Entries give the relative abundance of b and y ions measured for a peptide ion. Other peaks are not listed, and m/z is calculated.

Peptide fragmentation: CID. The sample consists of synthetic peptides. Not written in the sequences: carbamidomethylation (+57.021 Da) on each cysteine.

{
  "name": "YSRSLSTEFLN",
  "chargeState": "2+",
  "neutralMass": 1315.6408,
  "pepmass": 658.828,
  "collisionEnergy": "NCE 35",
  "ions": [[246.145, 121, "y2"], [251.103, 14, "b2"], [304.164, 6, "b5++"], [393.213, 119, "y3"], [398.203, 27, "b7++"], [407.204, 86, "b3"], [462.725, 43, "b8++"], [494.236, 146, "b4"], [522.256, 206, "y4"], [536.259, 562, "b9++"], [577.296, 48, "y10++"], [592.801, 1000, "b10++"], [607.320, 257, "b5"], [623.304, 142, "y5"], [694.352, 134, "b6"], [710.336, 60, "y6"], [795.400, 207, "b7"], [823.420, 32, "y7"], [910.452, 36, "y8"], [924.442, 526, "b8"], [1066.553, 26, "y9"], [1071.510, 642, "b9"], [1153.585, 8, "y10"], [1184.595, 259, "b10"]]
}

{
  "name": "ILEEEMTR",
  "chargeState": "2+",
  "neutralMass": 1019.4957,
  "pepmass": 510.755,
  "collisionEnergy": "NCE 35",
  "ions": [[175.119, 12, "y1"], [227.175, 245, "b2"], [268.628, 2, "y4++"], [276.167, 52, "y2"], [333.150, 1, "y5++"], [356.218, 59, "b3"], [397.671, 25, "y6++"], [407.207, 56, "y3"], [454.213, 47, "y7++"], [485.261, 39, "b4"], [536.250, 82, "y4"], [614.303, 28, "b5"], [665.292, 209, "y5"], [745.344, 34, "b6"], [794.335, 1000, "y6"], [846.391, 13, "b7"], [907.419, 81, "y7"]]
}

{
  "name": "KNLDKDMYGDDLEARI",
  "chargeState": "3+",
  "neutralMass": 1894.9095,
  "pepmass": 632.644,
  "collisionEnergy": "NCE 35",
  "ions": [[180.124, 1, "y3++"], [236.132, 1, "b4++"], [243.145, 15, "b2"], [288.203, 23, "y2"], [300.179, 3, "b5++"], [301.187, 4, "y5++"], [356.229, 20, "b3"], [357.693, 25, "b6++"], [358.701, 16, "y6++"], [359.240, 221, "y3"], [416.214, 7, "y7++"], [423.213, 29, "b7++"], [444.725, 5, "y8++"], [471.256, 69, "b4"], [488.283, 256, "y4"], [504.745, 59, "b8++"], [526.256, 49, "y9++"], [533.255, 30, "b9++"], [590.769, 113, "b10++"], [591.777, 153, "y10++"], [599.351, 43, "b5"], [601.367, 237, "y5"], [648.282, 169, "b11++"], [649.290, 42, "y11++"], [704.824, 62, "b12++"], [713.338, 106, "y12++"], [714.378, 74, "b6"], [716.394, 229, "y6"], [769.346, 154, "b13++"], [770.851, 117, "y13++"], [804.864, 13, "b14++"], [827.393, 234, "y14++"], [831.421, 125, "y7"], [845.419, 40, "b7"], [882.915, 27, "b15++"], [884.415, 1000, "y15++"], [888.442, 372, "y8"], [1008.482, 21, "b8"], [1051.505, 96, "y9"], [1065.503, 12, "b9"], [1180.530, 5, "b10"], [1182.546, 32, "y10"], [1295.557, 7, "b11"], [1297.573, 26, "y11"], [1408.641, 1, "b12"], [1425.668, 2, "y12"], [1537.684, 1, "b13"], [1540.695, 2, "y13"]]
}

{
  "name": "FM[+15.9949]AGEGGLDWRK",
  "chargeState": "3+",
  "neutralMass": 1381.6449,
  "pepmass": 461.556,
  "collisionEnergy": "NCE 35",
  "ions": [[147.113, 19, "y1"], [152.111, 1, "y2++"], [245.150, 52, "y3++"], [295.111, 115, "b2"], [302.664, 33, "y4++"], [303.214, 33, "y2"], [359.206, 17, "y5++"], [366.148, 33, "b3"], [416.227, 118, "y7++"], [423.170, 30, "b4"], [480.749, 23, "y8++"], [489.293, 78, "y3"], [509.259, 161, "y9++"], [544.778, 1000, "y10++"], [552.212, 27, "b5"], [604.320, 59, "y4"], [609.234, 28, "b6"], [618.296, 342, "y11++"], [618.777, 342, "b11++"], [666.255, 24, "b7"], [717.404, 6, "y5"], [774.426, 5, "y6"], [779.339, 3, "b8"], [831.447, 10, "y7"], [894.366, 10, "b9"], [960.490, 6, "y8"], [1017.511, 1, "y9"], [1088.548, 1, "y10"]]
}

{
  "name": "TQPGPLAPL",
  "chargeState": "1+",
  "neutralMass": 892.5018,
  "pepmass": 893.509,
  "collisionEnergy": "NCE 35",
  "ions": [[300.192, 1, "y3"], [327.166, 1, "b3"], [384.188, 1, "b4"], [413.276, 1, "y4"], [481.241, 1, "b5"], [510.329, 25, "y5"], [567.350, 2, "y6"], [594.325, 31, "b6"], [664.403, 1000, "y7"], [665.362, 477, "b7"], [762.414, 40, "b8"], [792.461, 2, "y8"]]
}

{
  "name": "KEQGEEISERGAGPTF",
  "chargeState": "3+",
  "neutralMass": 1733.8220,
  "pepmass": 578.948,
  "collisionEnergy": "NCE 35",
  "ions": [[166.086, 24, "y1"], [222.116, 1, "b4++"], [258.145, 2, "b2"], [267.134, 11, "y2"], [351.159, 6, "b6++"], [364.187, 66, "y3"], [386.203, 4, "b3"], [407.701, 14, "b7++"], [417.709, 7, "y8++"], [421.208, 167, "y4"], [443.225, 6, "b4"], [451.217, 28, "b8++"], [461.225, 33, "y9++"], [492.245, 10, "y5"], [515.738, 18, "b9++"], [549.267, 34, "y6"], [572.267, 3, "b5"], [593.789, 94, "b10++"], [622.299, 28, "b11++"], [657.818, 491, "b12++"], [686.329, 250, "b13++"], [701.310, 47, "b6"], [705.368, 20, "y7"], [734.855, 45, "b14++"], [739.350, 2, "y14++"], [785.379, 1000, "b15++"], [803.871, 6, "y15++"], [814.394, 24, "b7"], [834.410, 19, "y8"], [901.426, 5, "b8"], [921.442, 26, "y9"], [1030.469, 3, "b9"], [1034.526, 1, "y10"], [1186.570, 2, "b10"], [1243.591, 2, "b11"]]
}

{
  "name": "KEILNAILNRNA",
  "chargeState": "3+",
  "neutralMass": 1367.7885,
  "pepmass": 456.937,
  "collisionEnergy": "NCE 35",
  "ions": [[180.603, 1, "y3++"], [186.118, 2, "b3++"], [204.098, 10, "y2"], [237.625, 10, "y4++"], [258.145, 2, "b2"], [294.167, 232, "y5++"], [299.682, 16, "b5++"], [335.200, 128, "b6++"], [350.709, 126, "y6++"], [360.199, 34, "y3"], [371.229, 13, "b3"], [386.227, 42, "y7++"], [391.742, 765, "b7++"], [443.249, 17, "y8++"], [448.284, 378, "b8++"], [474.242, 472, "y4"], [484.313, 11, "b4"], [505.306, 25, "b9++"], [556.333, 6, "y10++"], [583.356, 82, "b10++"], [587.326, 1000, "y5"], [598.356, 64, "b5"], [620.854, 9, "y11++"], [640.378, 254, "b11++"], [669.393, 610, "b6"], [700.410, 37, "y6"], [771.447, 6, "y7"], [782.477, 224, "b7"], [895.561, 5, "b8"]]
}

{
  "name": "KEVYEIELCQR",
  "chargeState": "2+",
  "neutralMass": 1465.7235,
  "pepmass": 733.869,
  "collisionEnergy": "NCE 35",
  "ions": [[258.145, 91, "b2"], [303.178, 52, "y2"], [325.163, 3, "b5++"], [353.171, 6, "y5++"], [357.213, 154, "b3"], [381.705, 1, "b6++"], [409.713, 1, "y6++"], [446.227, 25, "b7++"], [463.208, 351, "y3"], [474.234, 8, "y7++"], [502.769, 58, "b8++"], [520.277, 143, "b4"], [555.766, 15, "y8++"], [576.292, 575, "y4"], [582.784, 7, "b9++"], [605.300, 10, "y9++"], [649.319, 246, "b5"], [669.822, 11, "y10++"], [705.335, 906, "y5"], [762.403, 289, "b6"], [818.419, 939, "y6"], [891.446, 224, "b7"], [947.461, 782, "y7"], [1004.530, 185, "b8"], [1110.525, 1000, "y8"], [1164.561, 55, "b9"], [1209.593, 749, "y9"], [1292.619, 48, "b10"], [1338.636, 542, "y10"]]
}

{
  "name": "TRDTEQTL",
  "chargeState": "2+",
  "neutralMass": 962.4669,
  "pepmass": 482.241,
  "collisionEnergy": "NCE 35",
  "ions": [[233.150, 422, "y2"], [258.156, 57, "b2"], [361.208, 119, "y3"], [366.170, 25, "b6++"], [373.183, 9, "b3"], [416.693, 1000, "b7++"], [490.251, 11, "y4"], [591.298, 4, "y5"], [603.273, 208, "b5"], [706.325, 68, "y6"], [731.332, 765, "b6"], [832.380, 455, "b7"]]
}

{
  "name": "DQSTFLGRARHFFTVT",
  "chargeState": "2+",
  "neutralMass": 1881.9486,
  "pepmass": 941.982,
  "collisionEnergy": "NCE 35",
  "ions": [[320.182, 1, "y3"], [331.125, 2, "b3"], [432.173, 2, "b4"], [453.227, 1, "b8++"], [467.250, 4, "y4"], [488.746, 1, "b9++"], [489.761, 1, "y8++"], [566.797, 7, "b10++"], [567.812, 3, "y9++"], [579.241, 5, "b5"], [596.323, 6, "y10++"], [614.318, 11, "y5"], [635.326, 6, "b11++"], [652.865, 6, "y11++"], [692.325, 8, "b6"], [708.860, 20, "b12++"], [726.399, 14, "y12++"], [749.346, 16, "b7"], [751.377, 22, "y6"], [776.923, 11, "y13++"], [782.394, 14, "b13++"], [820.439, 24, "y14++"], [832.918, 21, "b14++"], [882.452, 104, "b15++"], [884.468, 1000, "y15++"], [905.448, 22, "b8"], [907.478, 13, "y7"], [976.485, 7, "b9"], [978.516, 22, "y8"], [1132.586, 24, "b10"], [1134.617, 2, "y9"], [1191.638, 5, "y10"], [1269.645, 2, "b11"], [1304.722, 1, "y11"], [1416.713, 1, "b12"], [1451.791, 1, "y12"], [1552.838, 1, "y13"], [1563.781, 1, "b13"], [1639.870, 1, "y14"]]
}